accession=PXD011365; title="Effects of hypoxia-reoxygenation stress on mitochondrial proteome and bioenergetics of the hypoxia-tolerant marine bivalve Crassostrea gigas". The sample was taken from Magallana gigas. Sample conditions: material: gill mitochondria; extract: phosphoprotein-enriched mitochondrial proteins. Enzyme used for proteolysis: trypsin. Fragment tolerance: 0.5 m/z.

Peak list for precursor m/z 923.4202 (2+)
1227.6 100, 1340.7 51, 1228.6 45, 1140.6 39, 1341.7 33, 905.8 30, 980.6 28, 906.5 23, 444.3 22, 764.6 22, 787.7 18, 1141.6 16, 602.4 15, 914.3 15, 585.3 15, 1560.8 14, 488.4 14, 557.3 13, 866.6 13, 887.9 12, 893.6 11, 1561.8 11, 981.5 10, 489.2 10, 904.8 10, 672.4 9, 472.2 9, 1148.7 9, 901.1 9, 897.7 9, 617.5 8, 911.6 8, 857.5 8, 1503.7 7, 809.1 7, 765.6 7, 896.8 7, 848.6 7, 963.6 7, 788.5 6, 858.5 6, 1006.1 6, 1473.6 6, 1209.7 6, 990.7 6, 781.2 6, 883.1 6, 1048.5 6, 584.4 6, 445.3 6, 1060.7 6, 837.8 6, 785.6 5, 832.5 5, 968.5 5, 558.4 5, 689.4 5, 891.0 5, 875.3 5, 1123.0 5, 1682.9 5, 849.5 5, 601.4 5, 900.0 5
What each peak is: 488.4 is y4, 617.5 is y5 +E, 764.6 is y6 +F, 893.6 is y7 +E, 980.6 is y8 +S, 1140.6 is y9 +C(cam), 1227.6 is y10 +S, 1340.7 is y11 +L, 1503.7 is y12 +Y, 1560.8 is y13 +G, 1473.6 is b13, 963.6 is y8-NH3, 1209.7 is y10-H2O, 857.5 is y15-H2O(2+), 601.4 is b6-H2O, 602.4 is b6-NH3, 689.4 is b7-NH3, 1682.9 is b15-NH3, 866.6 is y15(2+) or b8, 914.3 is p-H2O(2+), 765.6 is y6+i, 981.5 is y8+i, 1141.6 is y9+i, 1228.6 is y10+i, 1341.7 is y11+i, 1561.8 is y13+i
Sequences that fit:
- NGNGYLSC(cam)SEFEDIIK (near certain, 99%)
Theoretical neutral mass: 1844.8251 Da; Mass error: +0.4 ppm; Intensity explained: 60%; Bond coverage: 11 of 15; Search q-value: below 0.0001